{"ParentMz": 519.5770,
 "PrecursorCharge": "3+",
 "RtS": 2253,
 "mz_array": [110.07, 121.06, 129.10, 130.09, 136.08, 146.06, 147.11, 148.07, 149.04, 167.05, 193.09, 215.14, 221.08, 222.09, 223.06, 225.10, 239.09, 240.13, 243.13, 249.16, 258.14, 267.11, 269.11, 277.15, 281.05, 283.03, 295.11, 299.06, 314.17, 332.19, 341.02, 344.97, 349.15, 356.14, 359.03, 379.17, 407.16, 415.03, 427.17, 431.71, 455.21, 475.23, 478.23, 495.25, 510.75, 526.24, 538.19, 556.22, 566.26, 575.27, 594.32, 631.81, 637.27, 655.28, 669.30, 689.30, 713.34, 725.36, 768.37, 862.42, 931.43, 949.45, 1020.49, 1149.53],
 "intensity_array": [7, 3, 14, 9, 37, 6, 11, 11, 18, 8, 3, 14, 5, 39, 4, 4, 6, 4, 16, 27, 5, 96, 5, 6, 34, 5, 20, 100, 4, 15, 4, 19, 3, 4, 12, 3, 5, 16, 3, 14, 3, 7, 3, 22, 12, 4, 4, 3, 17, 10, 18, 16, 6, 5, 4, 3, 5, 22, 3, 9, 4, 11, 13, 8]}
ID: MYIEASHMVYGQK
Certainty: 0.99
Formula: C69H105N17O20S2
Matched intensity: 58%
Backbone bonds with an ion: 11 of 12
Protein match: MAM domain-containing protein 2 (MAMDC2, Q7Z304)
Position in protein: 554-566
Species: Homo sapiens
Precursor neutral mass: 1555.709 Da
Fragment assignments: a2 267.11, immonium Y 136.08, int(YI-CO) 249.16, y6 725.36, y4 495.25, b2 295.11, y5 594.32, y10-H2O 2+ 566.26, y11 2+ 631.81, int(IE) 243.13, y3 332.19, int(IE-CO) 215.14, y1-H2O 129.10, y7 2+ 431.71, y9 1020.49, y9 2+ 510.75, y8 949.45, y1 147.11, y10 2+ 575.27, y7 862.42, y1-NH3 130.09, y10 1149.53, immonium H 110.07, y8 2+ 475.23, int(YI) 277.15, y2-NH3 258.14, y12 2+ 713.34, int(SH) 225.10, int(IEA) 314.17, int(SHM) 356.14, int(YGQ) 349.15, int(SHMV) 455.21, y4-NH3 478.23, int(ASHM) 427.17

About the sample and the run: Organism(s): Homo sapiens. The technique used to fragment the peptides was HCD.